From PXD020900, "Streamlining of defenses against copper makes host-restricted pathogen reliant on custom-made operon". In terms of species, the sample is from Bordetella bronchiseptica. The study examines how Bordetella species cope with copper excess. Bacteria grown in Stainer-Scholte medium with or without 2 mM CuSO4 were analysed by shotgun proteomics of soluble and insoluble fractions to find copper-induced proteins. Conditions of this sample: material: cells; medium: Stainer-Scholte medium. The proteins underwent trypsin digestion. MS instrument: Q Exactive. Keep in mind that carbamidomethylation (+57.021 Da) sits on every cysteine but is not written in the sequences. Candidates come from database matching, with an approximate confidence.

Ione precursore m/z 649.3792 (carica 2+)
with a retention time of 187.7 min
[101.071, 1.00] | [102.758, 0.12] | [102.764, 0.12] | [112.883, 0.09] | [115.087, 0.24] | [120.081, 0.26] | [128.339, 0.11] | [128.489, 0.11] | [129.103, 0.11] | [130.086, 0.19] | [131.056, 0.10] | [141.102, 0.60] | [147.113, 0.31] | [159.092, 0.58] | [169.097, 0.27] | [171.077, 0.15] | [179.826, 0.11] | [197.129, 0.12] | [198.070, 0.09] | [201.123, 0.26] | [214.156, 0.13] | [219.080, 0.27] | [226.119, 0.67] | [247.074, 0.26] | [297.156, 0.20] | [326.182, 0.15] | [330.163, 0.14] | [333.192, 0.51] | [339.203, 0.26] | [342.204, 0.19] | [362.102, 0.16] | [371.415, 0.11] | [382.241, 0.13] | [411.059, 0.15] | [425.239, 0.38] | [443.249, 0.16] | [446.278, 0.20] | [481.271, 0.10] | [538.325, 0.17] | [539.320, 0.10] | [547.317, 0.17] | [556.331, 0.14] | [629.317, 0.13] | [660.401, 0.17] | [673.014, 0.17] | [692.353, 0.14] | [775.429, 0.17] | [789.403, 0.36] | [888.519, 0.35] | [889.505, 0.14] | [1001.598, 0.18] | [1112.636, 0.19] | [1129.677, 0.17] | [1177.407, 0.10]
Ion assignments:
  147.113 y1
  333.192 y2
  446.278 y3
  547.317 y4
  660.401 y5
  775.429 y6
  888.519 y7
  1001.598 y8
  1129.677 y9
  169.097 b2
  297.156 b3
  129.103 y1-H2O
  130.086 y1-NH3
  1112.636 y9-NH3
  556.331 y9-H2O++
  141.102 a2
  339.203 int PQI
  342.204 int ILD
  443.249 int LDLT
  101.071 Imm-Q
  159.092 Imm-W
What it could be:
#1 APQILDLTLWK	99%
Modifications: none
Formula: C62H100N14O16
Monoisotopic mass: 1296.7442 Da
Mass error: -0.3 ppm
Bonds covered: 9 of 10
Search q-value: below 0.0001
Protein's organism: Bordetella bronchiseptica
Observed mass: 1296.744 Da
Residues whose order the peaks leave open: A1-P2